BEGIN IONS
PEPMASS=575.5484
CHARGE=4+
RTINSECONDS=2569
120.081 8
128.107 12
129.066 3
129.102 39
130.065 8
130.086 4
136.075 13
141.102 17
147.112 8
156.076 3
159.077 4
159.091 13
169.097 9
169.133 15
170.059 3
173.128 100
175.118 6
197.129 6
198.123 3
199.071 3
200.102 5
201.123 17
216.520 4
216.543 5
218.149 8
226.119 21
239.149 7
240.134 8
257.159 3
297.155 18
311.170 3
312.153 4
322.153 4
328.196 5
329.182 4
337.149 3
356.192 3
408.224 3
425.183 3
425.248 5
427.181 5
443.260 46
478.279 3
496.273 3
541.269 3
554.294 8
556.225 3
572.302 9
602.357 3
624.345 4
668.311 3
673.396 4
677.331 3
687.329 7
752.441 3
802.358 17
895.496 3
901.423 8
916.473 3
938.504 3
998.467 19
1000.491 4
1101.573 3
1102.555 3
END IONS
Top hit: TVPAQKAQKWYPVDDEPQAK (90%)
Chemical formula: C104H159N27O32; Error: +0.0 ppm; Bond coverage: 9 of 19; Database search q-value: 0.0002; Observed mass: 2298.164 Da
Annotation:
m/z 129.10: y1-H2O
m/z 130.09: y1-NH3
m/z 136.08: imm Y
m/z 141.10: PA-CO internal
m/z 147.11: y1
m/z 159.09: imm W
m/z 169.10: PA internal
m/z 169.13: VP-CO internal
m/z 173.13: a2
m/z 197.13: VP internal
m/z 198.12: PQ-CO internal
m/z 200.10: AQ internal
m/z 201.12: b2
m/z 218.15: y2
m/z 226.12: PQ internal
m/z 257.16: QK internal
m/z 297.16: PAQ internal
m/z 312.15: PVD internal
m/z 328.20: y3-H2O
m/z 329.18: y3-NH3
m/z 425.25: y4-H2O
m/z 427.18: PVDD internal
m/z 443.26: y4
m/z 554.29: y5-H2O
m/z 556.23: PVDDE internal
m/z 572.30: y5
m/z 624.35: PAQKAQ internal
m/z 687.33: y6
m/z 802.36: y7
m/z 901.42: y8
m/z 998.47: y9

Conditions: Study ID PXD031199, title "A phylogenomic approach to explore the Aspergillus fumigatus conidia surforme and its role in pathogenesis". The sample: material: conidial surface peptides (trypsin shaving); medium: potato dextrose agar. Digestion protease: trypsin. Which instrument? Q Exactive HF.